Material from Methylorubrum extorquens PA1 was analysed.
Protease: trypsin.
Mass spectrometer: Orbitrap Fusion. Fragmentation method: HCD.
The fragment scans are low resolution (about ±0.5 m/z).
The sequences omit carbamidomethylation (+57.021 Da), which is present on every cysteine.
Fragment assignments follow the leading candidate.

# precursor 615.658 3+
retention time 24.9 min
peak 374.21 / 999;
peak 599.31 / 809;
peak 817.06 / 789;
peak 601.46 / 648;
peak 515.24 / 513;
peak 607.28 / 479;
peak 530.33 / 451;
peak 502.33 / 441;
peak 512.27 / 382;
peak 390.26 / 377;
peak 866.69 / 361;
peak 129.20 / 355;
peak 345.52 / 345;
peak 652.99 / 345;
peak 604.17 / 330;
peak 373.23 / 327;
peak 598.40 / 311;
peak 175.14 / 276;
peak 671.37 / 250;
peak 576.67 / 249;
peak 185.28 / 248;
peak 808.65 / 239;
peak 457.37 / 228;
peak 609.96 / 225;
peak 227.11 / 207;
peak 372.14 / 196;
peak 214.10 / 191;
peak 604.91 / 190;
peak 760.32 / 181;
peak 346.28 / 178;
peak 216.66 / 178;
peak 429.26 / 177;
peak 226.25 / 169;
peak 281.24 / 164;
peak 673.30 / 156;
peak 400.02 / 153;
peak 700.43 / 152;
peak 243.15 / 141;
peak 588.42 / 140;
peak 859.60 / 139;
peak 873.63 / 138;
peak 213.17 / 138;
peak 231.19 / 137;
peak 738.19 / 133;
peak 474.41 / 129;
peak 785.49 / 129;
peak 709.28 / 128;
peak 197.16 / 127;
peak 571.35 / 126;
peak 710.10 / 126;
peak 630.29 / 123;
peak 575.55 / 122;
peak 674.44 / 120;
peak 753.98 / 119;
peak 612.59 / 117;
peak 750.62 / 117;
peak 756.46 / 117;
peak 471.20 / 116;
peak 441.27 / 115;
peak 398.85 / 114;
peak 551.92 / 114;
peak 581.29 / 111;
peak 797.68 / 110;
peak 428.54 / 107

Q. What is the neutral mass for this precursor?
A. It is 1843.952 Da, since (m/z − 1.00728) × 3 gives that value.

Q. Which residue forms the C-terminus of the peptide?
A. Residue: arginine (R).

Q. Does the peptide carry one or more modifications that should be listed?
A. No modification to report.

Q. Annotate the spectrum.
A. 175.14 y1+, 197.16 b2-NH3+, 214.10 b2+, 374.21 y10+++, 474.41 y8++, 609.96 precursor-H2O+++, 652.99 y12++, 673.30 y5-NH3+, 709.28 y13++ or b7-NH3+, 785.49 b15++

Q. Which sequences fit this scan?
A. GRLTIANATAGEEERTR
Match confidence: firm
Could also be: nothing close

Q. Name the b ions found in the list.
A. b2 and b15.

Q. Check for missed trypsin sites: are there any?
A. The chain stayed uncut after R2 and R15, which makes 2.

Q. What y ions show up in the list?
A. y1, y8, y10 and y12.

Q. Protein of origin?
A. Translation initiation factor IF-2 (infB, A0A2N9AQR3), residues 361 to 377.